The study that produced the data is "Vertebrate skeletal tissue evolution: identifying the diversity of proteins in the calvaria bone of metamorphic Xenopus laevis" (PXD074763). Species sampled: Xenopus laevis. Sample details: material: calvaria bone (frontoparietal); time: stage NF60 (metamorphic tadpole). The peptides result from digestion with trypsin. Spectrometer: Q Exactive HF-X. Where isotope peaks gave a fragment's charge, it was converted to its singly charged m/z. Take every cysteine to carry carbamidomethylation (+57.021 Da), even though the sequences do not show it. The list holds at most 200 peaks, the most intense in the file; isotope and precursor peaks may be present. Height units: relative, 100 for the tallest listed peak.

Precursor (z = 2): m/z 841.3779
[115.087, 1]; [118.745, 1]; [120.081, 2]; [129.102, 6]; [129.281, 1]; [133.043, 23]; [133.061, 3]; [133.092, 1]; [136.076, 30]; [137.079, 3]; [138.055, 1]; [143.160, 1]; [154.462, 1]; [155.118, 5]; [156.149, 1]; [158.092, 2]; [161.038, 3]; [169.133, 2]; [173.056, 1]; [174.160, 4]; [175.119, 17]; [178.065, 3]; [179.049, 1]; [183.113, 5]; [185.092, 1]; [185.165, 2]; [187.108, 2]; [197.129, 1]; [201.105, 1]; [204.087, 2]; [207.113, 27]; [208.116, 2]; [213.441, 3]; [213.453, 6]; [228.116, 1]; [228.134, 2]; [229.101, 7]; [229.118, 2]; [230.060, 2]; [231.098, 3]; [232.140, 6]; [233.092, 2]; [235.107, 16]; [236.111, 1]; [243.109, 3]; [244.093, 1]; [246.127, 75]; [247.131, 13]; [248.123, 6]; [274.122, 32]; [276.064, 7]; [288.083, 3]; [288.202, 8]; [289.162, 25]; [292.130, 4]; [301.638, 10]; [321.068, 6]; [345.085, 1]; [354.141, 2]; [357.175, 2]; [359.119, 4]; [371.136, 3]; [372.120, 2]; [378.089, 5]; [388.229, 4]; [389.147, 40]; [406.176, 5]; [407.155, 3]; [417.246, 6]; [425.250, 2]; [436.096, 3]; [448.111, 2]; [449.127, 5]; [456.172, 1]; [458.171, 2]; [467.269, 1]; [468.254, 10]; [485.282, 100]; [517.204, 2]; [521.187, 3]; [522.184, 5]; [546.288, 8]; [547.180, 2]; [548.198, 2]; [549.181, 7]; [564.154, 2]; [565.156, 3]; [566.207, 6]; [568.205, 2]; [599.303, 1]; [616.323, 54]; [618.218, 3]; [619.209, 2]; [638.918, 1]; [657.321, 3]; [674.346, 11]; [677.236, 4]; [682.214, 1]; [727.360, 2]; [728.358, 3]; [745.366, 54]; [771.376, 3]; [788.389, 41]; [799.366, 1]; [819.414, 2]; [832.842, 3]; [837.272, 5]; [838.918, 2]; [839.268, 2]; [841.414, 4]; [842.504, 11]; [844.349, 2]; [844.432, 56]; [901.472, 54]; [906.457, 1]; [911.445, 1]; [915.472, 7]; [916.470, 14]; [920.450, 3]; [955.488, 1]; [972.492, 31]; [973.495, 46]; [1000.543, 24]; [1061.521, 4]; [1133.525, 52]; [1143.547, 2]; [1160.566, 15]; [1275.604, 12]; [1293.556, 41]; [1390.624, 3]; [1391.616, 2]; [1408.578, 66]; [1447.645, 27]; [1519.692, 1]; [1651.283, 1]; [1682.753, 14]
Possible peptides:
1) YAGDDCVLNQEELR [very strong, 99%]
Calculated monoisotopic mass: 1680.7413 Da; Bonds covered: 12 of 13; Protein's organism: Xenopus laevis; Observed mass: 1680.741 Da; Order not fixed by the main ion series: Y1-A2
Marked peaks:
ion	m/z
y1	175.119
y2	288.202
y3	417.246
y4	546.288
y5	674.346
y6	788.389
y7	901.472
y8	1000.543
y9	1160.566
y10	1275.604
y11	1390.624
y12	1447.645
b2	235.107
b3	292.130
b4	407.155
b5	522.184
b6	682.214
y1-NH3	158.092
y5-NH3	657.321
y9-NH3	1143.547
b3-H2O	274.122
b4-H2O	389.147
a2	207.113
internal AGD	244.093
internal GDD	288.083
internal AGDD	359.119
internal GDDC	448.111
immonium C(cam)	133.043
immonium Y	136.076
immonium Y isotope	137.079
a2 isotope	208.116
b2 isotope	236.111
y11 isotope	1391.616